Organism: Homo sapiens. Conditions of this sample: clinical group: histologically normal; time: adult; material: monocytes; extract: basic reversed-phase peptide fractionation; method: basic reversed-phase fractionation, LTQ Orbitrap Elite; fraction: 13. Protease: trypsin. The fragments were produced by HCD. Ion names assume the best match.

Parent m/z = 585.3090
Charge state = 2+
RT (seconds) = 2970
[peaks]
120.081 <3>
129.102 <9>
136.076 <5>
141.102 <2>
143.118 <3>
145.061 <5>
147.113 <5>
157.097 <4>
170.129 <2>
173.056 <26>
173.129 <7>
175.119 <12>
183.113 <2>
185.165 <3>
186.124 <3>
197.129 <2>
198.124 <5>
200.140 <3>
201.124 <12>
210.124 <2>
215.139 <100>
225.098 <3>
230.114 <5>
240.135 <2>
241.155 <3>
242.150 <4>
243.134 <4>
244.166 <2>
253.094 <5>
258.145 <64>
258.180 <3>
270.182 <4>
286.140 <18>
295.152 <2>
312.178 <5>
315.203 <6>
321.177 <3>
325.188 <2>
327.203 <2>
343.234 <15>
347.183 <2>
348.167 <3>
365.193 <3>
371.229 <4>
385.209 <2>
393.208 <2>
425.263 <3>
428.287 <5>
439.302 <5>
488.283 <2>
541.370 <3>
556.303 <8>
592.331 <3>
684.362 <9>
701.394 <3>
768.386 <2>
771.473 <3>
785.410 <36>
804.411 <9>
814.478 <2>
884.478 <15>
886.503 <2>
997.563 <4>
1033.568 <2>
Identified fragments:
  175.119 y1 +R
  312.178 y2 +H
  425.263 y3 +I
  556.303 y4 +M
  684.362 y5 +Q
  785.410 y6 +T
  393.208 y6++
  884.478 y7 +V
  997.563 y8 +L
  173.056 b1 +[Carbamyl]-E
  286.140 b2 +L
  385.209 b3 +V
  295.152 y2-NH3
  768.386 y6-NH3
  145.061 a1
  258.145 a2
  173.129 int(VT-CO)
  183.113 int(VT-H2O)
  201.124 int(VT)
  230.114 int(TQ)
Potential peptides:
  [Carbamyl]-ELVTQMIHR (0.99)
Formula: C49H84N16O15S
Calculated monoisotopic mass: 1168.6023 Da
Precursor error: +1.0 ppm
Bond coverage: 8 of 8
Organism: Homo sapiens
Precursor neutral mass: 1168.603 Da